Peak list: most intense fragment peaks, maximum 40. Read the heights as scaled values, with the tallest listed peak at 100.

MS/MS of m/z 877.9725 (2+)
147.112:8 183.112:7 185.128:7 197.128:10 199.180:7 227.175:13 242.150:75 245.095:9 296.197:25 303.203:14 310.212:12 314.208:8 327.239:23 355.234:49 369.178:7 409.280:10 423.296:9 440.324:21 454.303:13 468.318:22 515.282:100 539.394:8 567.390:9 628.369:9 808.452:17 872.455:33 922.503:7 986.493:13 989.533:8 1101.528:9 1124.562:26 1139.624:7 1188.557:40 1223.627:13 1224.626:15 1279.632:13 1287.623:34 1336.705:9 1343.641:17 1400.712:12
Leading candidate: GALLLVSDNPM(ox)IPDGVK
Confidence: 0.99
Could also be: none in contention
PTMs: oxidation on M11
Matched intensity: 81%
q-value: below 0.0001
Explained peaks:
147.112 8 y1
183.112 7 none
185.128 7 int. AL
197.128 10 none
199.180 7 int. LL-CO
227.175 13 int. LL
242.150 75 b3
245.095 9 int. PM(ox)
296.197 25 none
303.203 14 y3
310.212 12 none
314.208 8 none
327.239 23 a4
355.234 49 b4
369.178 7 int. PDGV
409.280 10 none
423.296 9 none
440.324 21 a5
454.303 13 none
468.318 22 b5
515.282 100 y5
539.394 8 a6
567.390 9 b6
628.369 9 y6
808.452 17 y8-CH4SO
872.455 33 y8
922.503 7 y9-CH4SO
986.493 13 y9
989.533 8 none
1101.528 9 y10
1124.562 26 y11-CH4SO
1139.624 7 none
1188.557 40 y11
1223.627 13 b12-NH3
1224.626 15 b12-NH3 M+1
1279.632 13 none
1287.623 34 y12
1336.705 9 y13-CH4SO
1343.641 17 none
1400.712 12 y13

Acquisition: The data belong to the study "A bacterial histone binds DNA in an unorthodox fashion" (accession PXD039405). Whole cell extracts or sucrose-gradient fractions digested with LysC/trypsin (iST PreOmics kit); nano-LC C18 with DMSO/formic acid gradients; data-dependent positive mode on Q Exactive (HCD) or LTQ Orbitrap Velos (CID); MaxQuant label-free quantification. Conditions of this sample: organism: Bdellovibrio bacteriovorus; material: cells; extract: whole cell extract; method: Q Exactive, HCD, 120 min gradient. The protein sample was treated with trypsin for digestion. Fragmentation by HCD.